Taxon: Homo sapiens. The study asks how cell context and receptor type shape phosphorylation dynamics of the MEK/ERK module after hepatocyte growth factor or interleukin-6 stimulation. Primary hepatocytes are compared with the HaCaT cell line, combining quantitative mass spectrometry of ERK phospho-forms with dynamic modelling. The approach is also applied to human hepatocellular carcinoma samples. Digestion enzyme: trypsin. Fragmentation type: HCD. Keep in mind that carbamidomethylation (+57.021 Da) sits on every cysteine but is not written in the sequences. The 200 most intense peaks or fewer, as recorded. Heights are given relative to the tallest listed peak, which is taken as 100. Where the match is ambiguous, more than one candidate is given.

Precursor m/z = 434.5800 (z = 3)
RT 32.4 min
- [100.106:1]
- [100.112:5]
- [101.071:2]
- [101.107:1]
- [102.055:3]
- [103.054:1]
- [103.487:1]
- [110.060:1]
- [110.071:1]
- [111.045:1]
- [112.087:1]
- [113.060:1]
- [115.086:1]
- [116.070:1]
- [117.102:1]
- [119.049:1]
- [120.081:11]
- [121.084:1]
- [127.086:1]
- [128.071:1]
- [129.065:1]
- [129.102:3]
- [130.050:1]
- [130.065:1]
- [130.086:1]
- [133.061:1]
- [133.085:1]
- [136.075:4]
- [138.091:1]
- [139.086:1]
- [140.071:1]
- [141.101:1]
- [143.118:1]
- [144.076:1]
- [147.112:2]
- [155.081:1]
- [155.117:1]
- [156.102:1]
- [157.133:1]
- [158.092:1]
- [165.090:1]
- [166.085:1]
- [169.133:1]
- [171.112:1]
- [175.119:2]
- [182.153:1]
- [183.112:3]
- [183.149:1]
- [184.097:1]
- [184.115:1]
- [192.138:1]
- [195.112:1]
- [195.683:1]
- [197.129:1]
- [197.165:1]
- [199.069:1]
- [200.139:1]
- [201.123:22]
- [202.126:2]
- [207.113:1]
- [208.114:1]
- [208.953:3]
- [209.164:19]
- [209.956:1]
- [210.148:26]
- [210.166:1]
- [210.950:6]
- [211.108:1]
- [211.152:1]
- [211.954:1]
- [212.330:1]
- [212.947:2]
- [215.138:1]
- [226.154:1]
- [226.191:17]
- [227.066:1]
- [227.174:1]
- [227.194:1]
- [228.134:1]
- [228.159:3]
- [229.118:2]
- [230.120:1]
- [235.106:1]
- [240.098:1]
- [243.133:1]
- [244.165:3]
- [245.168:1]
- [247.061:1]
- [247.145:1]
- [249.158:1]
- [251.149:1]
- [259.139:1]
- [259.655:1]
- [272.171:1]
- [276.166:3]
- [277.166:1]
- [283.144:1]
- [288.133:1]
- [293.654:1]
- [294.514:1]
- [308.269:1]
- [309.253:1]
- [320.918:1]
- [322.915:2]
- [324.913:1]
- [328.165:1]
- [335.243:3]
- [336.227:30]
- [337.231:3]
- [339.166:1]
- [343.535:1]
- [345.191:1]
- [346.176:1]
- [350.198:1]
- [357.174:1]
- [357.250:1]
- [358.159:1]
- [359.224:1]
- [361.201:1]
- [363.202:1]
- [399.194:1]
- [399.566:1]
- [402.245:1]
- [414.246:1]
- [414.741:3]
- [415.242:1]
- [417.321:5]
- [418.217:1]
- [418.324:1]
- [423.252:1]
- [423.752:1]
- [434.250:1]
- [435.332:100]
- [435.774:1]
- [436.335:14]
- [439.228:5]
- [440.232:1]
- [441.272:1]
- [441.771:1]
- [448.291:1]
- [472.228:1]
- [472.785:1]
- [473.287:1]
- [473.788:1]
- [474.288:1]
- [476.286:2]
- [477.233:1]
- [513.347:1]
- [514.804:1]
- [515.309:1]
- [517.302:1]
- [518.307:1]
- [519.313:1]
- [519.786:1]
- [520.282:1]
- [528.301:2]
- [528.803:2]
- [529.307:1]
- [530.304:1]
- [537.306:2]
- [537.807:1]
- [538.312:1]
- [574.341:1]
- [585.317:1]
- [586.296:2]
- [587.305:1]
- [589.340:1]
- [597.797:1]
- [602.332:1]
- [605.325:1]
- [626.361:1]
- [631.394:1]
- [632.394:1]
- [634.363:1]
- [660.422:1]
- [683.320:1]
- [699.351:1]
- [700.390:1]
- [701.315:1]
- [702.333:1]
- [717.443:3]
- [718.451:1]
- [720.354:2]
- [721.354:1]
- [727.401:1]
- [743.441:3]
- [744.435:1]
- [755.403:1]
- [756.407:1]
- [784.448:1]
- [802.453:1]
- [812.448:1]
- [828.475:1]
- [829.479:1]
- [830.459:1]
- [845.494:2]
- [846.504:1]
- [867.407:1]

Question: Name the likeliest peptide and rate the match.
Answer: DIEVQGFRIPK (prob. 99%)

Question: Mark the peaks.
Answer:
- a2, 201.123
- imm(F), 120.081
- y6, 717.443
- y1-H2O, 129.102
- y2, 244.165
- imm(E), 102.055
- y7-NH3(2+), 414.741
- y9(2+), 537.306
- y7, 845.494
- b2, 229.118
- a2 iso1, 202.126
- y9-H2O(2+), 528.301
- y9-H2O(2+) iso1, 528.803
- imm(Q), 101.071
- y1, 147.112
- y6 iso1, 718.451
- b2-H2O, 211.108
- y9(2+) iso1, 537.807
- y7 iso1, 846.504
- y7(2+), 423.252
- y8(2+), 472.785
- y8(2+) iso1, 473.287
- y7-NH3, 828.475
- y7(2+) iso1, 423.752
- y2-H2O, 226.154
- imm(F) iso1, 121.084
- y7-NH3(2+) iso1, 415.242
- int. EVQ-H2O, 339.166
- y4, 513.347
- y9-H2O(2+) iso2, 529.307
- y8(2+) iso2, 473.788
- y9(2+) iso2, 538.312
- y7-NH3 iso1, 829.479
- y1-NH3, 130.086
- y2 iso1, 245.168
- b2 iso1, 230.120
- imm(R-NH3), 112.087
- y8(2+) iso3, 474.288
- y6(2+), 359.224
- y5, 660.422
- b3, 358.159
- int. EVQ, 357.174
- imm(K), 101.107
- y3, 357.250

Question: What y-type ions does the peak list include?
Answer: y1, y2, y3, y4, y5, y6, y7, y8 and y9.

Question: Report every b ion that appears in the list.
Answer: b2 and b3.

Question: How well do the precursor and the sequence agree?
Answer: Compared with the calculated m/z (434.5786), the error amounts to +3.2 ppm.

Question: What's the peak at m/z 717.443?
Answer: The annotation at m/z 717.443 is y6, which stands for the last 6 residues (GFRIPK), charge 1+.